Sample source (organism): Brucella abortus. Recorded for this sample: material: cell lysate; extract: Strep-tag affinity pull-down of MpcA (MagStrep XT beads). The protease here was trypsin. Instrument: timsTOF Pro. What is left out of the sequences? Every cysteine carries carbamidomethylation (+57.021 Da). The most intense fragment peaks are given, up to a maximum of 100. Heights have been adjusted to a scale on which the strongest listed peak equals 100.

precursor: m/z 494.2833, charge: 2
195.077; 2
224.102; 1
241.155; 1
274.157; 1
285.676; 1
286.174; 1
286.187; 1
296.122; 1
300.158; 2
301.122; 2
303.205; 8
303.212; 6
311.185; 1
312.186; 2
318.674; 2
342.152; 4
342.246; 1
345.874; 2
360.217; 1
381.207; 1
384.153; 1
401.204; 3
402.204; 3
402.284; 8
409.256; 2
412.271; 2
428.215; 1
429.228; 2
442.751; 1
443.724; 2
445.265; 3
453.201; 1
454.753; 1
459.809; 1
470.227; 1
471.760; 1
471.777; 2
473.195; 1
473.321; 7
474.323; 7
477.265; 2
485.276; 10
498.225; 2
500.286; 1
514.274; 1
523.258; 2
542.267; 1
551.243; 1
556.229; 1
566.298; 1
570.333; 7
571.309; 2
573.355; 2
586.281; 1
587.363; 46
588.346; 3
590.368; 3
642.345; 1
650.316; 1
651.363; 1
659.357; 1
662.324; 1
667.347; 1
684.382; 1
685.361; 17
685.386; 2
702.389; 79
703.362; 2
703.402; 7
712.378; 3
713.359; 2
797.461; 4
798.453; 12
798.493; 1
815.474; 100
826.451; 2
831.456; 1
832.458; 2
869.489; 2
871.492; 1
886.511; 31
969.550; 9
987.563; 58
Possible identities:
1. TALDNAVKR, probability 0.99
Chemical formula: C41H74N14O14 | Cleavages seen: 7 of 8 | From protein: sn-glycerol-3-phosphate-binding periplasmic protein UgpB (ugpB, Q578E6) | Residues: 416-424 | Organism: Brucella abortus | Neutral mass: 986.552 Da
Peak assignments: 285.676 is y5-NH3++, 286.174 is b3, 286.187 is y2-NH3, 300.158 is internal ALD, 303.212 is y2, 401.204 is b4, 402.284 is y3, 473.321 is y4, 485.276 is p-H2O++, 498.225 is b5-NH3, 570.333 is y5-NH3, 586.281 is b6, 587.363 is y5, 667.347 is b7-H2O, 684.382 is y6-H2O, 702.389 is y6, 797.461 is y7-H2O, 798.453 is y7-NH3, 815.474 is y7, 869.489 is y8-NH3, 886.511 is y8, 987.563 is p